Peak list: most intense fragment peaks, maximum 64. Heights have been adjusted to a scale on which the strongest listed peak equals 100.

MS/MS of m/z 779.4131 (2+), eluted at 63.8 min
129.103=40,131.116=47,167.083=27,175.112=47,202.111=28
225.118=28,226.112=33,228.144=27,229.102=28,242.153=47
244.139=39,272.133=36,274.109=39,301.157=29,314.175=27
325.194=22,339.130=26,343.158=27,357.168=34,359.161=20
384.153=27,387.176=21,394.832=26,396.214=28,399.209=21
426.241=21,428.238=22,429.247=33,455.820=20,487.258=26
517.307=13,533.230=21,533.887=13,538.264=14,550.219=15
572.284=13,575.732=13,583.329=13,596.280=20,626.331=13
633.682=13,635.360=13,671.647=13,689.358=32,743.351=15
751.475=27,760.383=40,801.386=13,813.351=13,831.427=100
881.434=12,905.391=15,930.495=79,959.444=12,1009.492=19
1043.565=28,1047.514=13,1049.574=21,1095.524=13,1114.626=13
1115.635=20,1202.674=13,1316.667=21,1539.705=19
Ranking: {"IQDSALVAAAELSNR": "99%"}
Molecular formula: C65H112N20O24 | Mass error: -2.7 ppm | Share of listed intensity explained: 32% | Cleavages seen: 8 of 14 | Taxon: Corynebacterium glutamicum | Measured neutral mass: 1556.812 Da | Stretches of unproven order: I1-Q2, A10-R15
Assigned peaks: 225.118 (b2-NH3), 242.153 (b2), 272.133 (y2-NH3), 343.158 (internal AAAE), 357.168 (b3), 359.161 (y3-NH3), 689.358 (y6), 743.351 (y7-NH3), 760.383 (y7), 831.427 (y8), 930.495 (y9), 1043.565 (y10), 1114.626 (y11), 1316.667 (y13)

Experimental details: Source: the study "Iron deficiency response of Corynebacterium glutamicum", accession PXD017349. Sampled organism(s): Corynebacterium glutamicum ATCC 13032. Conditions of this sample: strain: ATCC 13032; genotype: wild type; material: cells; medium: glucose minimal medium; time: late exponential phase; treatment: regular iron; dose: 36 µM iron. The proteins had been digested by trypsin. For these measurements the instrument was TripleTOF 6600.